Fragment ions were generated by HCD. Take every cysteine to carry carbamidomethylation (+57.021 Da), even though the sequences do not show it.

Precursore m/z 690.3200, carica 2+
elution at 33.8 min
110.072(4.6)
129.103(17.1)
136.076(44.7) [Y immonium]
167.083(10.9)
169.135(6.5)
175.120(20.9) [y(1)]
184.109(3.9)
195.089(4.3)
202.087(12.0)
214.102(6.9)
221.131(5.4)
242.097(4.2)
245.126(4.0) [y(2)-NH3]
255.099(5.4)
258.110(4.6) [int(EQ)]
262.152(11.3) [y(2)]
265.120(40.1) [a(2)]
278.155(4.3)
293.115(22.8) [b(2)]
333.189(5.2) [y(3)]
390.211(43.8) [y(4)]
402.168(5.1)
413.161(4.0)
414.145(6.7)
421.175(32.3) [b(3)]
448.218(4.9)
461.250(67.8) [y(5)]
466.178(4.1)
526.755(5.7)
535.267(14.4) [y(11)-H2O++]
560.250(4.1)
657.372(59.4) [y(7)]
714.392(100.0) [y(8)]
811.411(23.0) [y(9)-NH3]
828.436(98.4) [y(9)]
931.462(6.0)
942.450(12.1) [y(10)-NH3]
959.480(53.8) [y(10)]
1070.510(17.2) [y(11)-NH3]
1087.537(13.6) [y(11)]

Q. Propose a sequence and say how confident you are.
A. {"YEQMNGPVAGASR": 0.90}